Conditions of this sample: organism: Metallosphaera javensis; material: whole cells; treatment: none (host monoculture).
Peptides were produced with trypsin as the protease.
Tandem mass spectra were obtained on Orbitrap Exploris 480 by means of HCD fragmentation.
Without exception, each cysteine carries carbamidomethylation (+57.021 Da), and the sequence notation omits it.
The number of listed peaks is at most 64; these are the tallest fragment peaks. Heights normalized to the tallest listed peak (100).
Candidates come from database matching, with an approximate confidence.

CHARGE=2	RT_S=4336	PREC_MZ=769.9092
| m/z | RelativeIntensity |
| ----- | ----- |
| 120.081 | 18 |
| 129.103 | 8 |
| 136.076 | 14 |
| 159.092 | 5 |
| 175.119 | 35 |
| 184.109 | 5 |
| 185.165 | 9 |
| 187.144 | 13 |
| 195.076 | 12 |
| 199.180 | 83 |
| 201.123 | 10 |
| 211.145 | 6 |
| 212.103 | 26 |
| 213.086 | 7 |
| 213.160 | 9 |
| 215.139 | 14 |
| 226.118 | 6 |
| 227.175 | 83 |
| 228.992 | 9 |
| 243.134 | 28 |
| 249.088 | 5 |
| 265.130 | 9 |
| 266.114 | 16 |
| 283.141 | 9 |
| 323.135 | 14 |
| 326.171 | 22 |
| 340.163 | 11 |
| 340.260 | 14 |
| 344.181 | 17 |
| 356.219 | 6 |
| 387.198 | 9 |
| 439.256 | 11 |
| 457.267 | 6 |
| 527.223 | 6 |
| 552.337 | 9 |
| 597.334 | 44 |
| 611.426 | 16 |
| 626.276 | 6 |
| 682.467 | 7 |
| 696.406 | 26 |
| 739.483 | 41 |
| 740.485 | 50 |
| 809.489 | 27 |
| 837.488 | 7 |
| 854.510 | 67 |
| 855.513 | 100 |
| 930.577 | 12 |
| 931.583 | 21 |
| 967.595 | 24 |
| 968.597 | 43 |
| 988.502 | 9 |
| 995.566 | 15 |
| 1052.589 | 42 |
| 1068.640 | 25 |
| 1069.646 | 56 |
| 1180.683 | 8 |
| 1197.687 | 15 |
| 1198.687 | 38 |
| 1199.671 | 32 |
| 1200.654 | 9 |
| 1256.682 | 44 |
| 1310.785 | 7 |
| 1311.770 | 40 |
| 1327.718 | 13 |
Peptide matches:
* NPAGFGWIVPLPDR [99%]
Modifications: none | Calculated monoisotopic mass: 1537.8041 Da | Precursor mass error: -0.2 ppm | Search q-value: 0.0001 | Observed mass: 1537.804 Da | Stretches of unproven order: N1-P2, P10-L11, P12-D13
Interpreted peaks: 120.081 (imm F), 159.092 (imm W), 175.119 (y1), 184.109 (a2), 195.076 (b2-NH3), 212.103 (b2), 226.118 (int. PAG), 265.130 (b3-H2O), 266.114 (b3-NH3), 283.141 (b3), 323.135 (b4-NH3), 326.171 (int. LPD), 340.163 (b4), 387.198 (y3), 527.223 (b6-NH3), 597.334 (y5), 696.406 (y6), 809.489 (y7), 995.566 (y8), 1052.589 (y9), 1256.682 (y11), 1327.718 (y12)